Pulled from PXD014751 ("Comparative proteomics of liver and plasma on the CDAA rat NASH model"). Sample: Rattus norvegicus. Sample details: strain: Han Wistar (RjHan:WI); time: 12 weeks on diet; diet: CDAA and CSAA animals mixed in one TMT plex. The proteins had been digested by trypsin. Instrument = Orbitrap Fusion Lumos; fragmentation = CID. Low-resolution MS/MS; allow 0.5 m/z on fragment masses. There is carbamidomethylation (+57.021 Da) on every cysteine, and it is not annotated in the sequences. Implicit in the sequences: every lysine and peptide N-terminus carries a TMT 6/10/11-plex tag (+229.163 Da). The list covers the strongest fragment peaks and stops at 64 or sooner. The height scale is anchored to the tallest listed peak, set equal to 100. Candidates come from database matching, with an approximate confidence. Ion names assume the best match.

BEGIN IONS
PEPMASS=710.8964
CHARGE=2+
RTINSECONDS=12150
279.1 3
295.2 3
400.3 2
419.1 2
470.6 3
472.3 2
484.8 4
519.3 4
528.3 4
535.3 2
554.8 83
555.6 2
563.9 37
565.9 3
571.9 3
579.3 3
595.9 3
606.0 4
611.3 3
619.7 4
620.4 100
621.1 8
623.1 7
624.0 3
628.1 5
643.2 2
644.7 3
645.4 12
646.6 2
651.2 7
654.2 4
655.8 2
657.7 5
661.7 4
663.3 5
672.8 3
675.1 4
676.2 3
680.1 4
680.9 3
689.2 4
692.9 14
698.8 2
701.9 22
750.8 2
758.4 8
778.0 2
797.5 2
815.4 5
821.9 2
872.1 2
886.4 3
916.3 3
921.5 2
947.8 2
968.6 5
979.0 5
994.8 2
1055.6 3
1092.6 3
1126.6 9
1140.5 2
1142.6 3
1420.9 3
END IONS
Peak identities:
295.2  y2
663.3  y6
1092.6  y10
400.3  b2
758.4  b5
968.6  b7
1055.6  b8
1126.6  b9
645.4  y6-H2O
701.9  precursor-H2O(2+)
Potential peptides:
1. VAEQTPLSALY (fairly confident)
Precursor error: -2.1 ppm
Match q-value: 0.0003
From protein: Aldehyde dehydrogenase X, mitochondrial (Aldh1b1, Q66HF8)
Species: Rattus norvegicus
Observed mass: 1419.778 Da